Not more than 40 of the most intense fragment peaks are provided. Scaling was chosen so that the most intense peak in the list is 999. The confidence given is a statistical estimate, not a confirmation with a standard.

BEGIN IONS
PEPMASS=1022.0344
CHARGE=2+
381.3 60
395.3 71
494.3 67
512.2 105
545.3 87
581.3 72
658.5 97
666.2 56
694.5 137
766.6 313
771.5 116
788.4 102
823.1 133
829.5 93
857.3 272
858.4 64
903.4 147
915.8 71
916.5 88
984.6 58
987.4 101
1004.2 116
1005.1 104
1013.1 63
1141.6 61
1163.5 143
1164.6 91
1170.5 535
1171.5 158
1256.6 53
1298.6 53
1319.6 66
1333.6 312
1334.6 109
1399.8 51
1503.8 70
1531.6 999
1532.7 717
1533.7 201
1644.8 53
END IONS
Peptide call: LVSVIPDGVTTDLLENSDR, probability 90%
Chemical formula: C87H147N23O33 | Precursor mass error: +0.5 ppm | Bonds covered: 5 of 18 | Measured neutral mass: 2042.054 Da | Order not shown by the fragments: L1-V2, S3-V4, P6-D7, G8-V9, T10-R19
Identified fragments: y14 1531.6, y14 iso1 1532.7, y14^2 766.6, y10 1163.5, y15^2 823.1, b5 512.2, y7-17 829.5, y10 iso1 1164.6, a6 581.3, y17^2 915.8, b5-18 494.3, y12 1319.6, parent-18^2 1013.1, b4-18 381.3, y15 1644.8

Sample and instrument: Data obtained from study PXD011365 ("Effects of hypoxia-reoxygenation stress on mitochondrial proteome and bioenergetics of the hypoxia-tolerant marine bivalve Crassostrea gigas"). The sample was prepared from Magallana gigas. Experimental condition: material: gill mitochondria; extract: phosphoprotein-enriched mitochondrial proteins. The digesting enzyme was trypsin. Low-resolution MS/MS; allow 0.5 m/z on fragment masses.